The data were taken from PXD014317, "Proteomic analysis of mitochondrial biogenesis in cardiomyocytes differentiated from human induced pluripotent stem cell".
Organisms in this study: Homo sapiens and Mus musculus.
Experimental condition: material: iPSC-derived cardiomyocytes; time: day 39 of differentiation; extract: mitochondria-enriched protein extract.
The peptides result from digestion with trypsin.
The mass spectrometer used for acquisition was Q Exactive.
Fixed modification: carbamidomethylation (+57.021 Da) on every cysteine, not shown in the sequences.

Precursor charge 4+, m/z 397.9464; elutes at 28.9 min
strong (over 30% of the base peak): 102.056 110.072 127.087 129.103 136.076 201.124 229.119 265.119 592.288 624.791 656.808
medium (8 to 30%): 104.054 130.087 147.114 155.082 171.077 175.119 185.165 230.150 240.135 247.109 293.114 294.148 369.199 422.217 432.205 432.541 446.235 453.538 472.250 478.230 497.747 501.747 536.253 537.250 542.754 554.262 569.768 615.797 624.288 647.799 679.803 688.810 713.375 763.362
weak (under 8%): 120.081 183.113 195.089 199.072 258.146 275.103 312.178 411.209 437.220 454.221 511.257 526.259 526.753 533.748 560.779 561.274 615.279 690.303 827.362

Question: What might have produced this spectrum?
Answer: IVEYEKEM(ox)EKM(ox)K
Confidence: very high
Other possibilities: none

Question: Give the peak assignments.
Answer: 102.06 = imm. E | 104.05 = imm. M | 129.10 = y1-H2O | 130.09 = y1-NH3 | 136.08 = imm. Y | 147.11 = y1 | 185.17 = a2 | 230.15 = y2-CH4SO | 294.15 = y2 | 432.54 = b10^3 | 437.22 = b7-H2O^2 | 446.24 = b7^2 | 478.23 = y7^2 | 533.75 = y8-H2O^2 | 542.75 = y8^2 | 592.29 = y9-CH4SO^2 | 615.28 = y9-H2O^2 | 624.29 = y9^2 | 624.79 = y9^2 isotope | 656.81 = y10-CH4SO^2 | 679.80 = y10-H2O^2 | 688.81 = y10^2 | 763.36 = y6-CH4SO | 827.36 = y6

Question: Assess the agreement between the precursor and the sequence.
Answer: The computed m/z is 397.9454; the error is therefore +2.6 ppm.

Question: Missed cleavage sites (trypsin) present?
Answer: The enzyme failed to cut after K6 and K10, giving a count of 2.